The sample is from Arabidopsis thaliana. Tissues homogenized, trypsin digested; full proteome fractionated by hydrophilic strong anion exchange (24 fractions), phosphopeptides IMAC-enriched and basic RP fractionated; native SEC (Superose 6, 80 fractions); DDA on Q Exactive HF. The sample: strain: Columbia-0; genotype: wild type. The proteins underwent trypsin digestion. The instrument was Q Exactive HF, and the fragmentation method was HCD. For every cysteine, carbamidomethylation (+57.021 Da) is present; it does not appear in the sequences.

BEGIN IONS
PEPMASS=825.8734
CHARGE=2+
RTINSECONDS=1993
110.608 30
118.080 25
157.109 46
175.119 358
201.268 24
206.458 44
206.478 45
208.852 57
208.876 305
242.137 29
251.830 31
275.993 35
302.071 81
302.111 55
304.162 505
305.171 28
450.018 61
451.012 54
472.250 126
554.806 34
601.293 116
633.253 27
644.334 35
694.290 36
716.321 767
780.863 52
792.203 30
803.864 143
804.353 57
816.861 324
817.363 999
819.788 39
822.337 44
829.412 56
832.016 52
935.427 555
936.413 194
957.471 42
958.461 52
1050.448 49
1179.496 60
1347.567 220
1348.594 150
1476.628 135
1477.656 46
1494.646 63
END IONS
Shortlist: {"RVSEEDIQTCEER": "99%"}
PTMs: only the fixed ones
Formula: C64H107N21O28S
Error: +0.4 ppm
Matched intensity: 71%
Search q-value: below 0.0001
Order not shown by the fragments: V2-E4, T9-E11
Annotated peaks: y1 at 175.119; y2 at 304.162; y5 at 694.290; y6 at 822.337; y7 at 935.427; y8 at 1050.448; y9 at 1179.496; y12 at 1494.646; b4 at 472.250; b5 at 601.293; b6 at 716.321; b7 at 829.412; b8 at 957.471; b11 at 1347.567; b12 at 1476.628; y1-H2O at 157.109; prec-H2O++ at 816.861; prec-NH3++ at 817.363